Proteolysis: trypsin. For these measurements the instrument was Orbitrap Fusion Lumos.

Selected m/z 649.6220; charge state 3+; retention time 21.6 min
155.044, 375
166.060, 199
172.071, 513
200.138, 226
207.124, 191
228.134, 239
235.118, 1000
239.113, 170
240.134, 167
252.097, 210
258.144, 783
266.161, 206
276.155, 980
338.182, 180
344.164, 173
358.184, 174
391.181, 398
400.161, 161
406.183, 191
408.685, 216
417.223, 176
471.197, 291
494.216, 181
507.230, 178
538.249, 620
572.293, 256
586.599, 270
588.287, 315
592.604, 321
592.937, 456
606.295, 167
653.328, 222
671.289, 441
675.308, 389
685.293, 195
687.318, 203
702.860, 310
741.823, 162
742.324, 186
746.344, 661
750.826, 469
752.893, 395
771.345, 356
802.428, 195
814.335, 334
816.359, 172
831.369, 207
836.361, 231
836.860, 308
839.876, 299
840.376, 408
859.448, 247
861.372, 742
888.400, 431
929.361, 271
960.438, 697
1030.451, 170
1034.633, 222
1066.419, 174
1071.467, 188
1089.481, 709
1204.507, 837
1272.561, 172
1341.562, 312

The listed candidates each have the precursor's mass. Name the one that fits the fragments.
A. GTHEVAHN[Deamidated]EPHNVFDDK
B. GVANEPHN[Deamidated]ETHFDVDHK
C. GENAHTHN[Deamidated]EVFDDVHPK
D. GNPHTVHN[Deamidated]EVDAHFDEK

Best fit: D
b and y ions that find a matching peak: 0 for A, 1 for B, 0 for C and 21 for D.

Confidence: 98%
Explained peaks: y_2 +EK (276.155), y_3 +D (391.181), y_4 +F (538.249), y_5 +H (675.308), y_6 +A (746.344), y_7 +D (861.372), y_8 +V (960.438), y_9 +E (1089.481), y_10 +N[Deamidated] (1204.507), y_11 +H (1341.562), y_11²⁺ (671.289), y_13²⁺ +TV (771.345), y_14²⁺ +H (839.876), y_15²⁺ +P (888.400), y_15³⁺ (592.604), b_2 +GN (172.071), b_4 +PH (406.183), b_5 +T (507.230), b_6 +V (606.295), b_9²⁺ +HN[Deamidated]E (494.216), b_12 +VDA (1272.561), b_15²⁺ +HFD (836.361), y_2-H2O (258.144), y_9-H2O (1071.467), y_14-NH3²⁺ (831.369), b_2-NH3 (155.044), b_3-NH3 (252.097), b_6-H2O (588.287), b_8-H2O (840.376), PH-CO internal (207.124), PH internal (235.118), HT internal (239.113), HTV internal (338.182), HFD internal (400.161), DAHF internal (471.197), PHTVH internal (572.293), PHTVHN[Deamidated] internal (687.318), y_15³⁺+i (592.937), b_15²⁺+i (836.860)